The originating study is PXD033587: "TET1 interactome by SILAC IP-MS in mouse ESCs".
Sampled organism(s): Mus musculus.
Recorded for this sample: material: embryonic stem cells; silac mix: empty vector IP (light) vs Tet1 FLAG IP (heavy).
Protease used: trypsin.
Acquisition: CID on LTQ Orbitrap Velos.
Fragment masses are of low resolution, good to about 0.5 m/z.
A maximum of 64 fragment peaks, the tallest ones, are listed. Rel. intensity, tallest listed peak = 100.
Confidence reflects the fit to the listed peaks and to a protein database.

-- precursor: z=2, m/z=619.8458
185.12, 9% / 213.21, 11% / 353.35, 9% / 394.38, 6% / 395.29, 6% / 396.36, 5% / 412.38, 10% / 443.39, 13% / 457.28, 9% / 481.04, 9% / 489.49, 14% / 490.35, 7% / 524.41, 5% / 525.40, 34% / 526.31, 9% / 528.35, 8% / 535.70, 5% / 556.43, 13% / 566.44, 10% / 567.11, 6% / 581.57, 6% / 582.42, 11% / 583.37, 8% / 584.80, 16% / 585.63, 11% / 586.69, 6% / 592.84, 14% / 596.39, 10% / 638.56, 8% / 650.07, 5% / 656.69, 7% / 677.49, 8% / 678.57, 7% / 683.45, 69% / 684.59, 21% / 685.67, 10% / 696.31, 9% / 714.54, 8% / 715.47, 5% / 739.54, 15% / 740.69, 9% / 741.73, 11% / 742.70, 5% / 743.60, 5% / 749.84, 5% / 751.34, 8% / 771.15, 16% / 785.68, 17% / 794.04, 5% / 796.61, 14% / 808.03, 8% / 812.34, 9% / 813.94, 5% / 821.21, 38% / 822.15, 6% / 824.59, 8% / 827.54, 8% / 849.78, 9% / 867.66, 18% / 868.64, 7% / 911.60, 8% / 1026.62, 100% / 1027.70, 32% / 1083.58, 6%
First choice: LVDDLSALQEK[Label:13C(6)15N(2)] (very high, 99%)
PTMs: a heavy SILAC label on K11 | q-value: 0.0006 | Taxon: Mus musculus | Measured neutral mass: 1237.677 Da | Order not shown by the fragments: L1-V2, Q9-K11
Interpreted peaks: 185.12 a2, 213.21 b2, 394.38 y3-H2O, 412.38 y3, 443.39 b4, 525.40 y4, 526.31 y4 isotope, 528.35 a5, 556.43 b5, 596.39 y5, 683.45 y6, 684.59 y6 isotope, 714.54 b7, 796.61 y7, 827.54 b8, 911.60 y8, 1026.62 y9, 1027.70 y9 isotope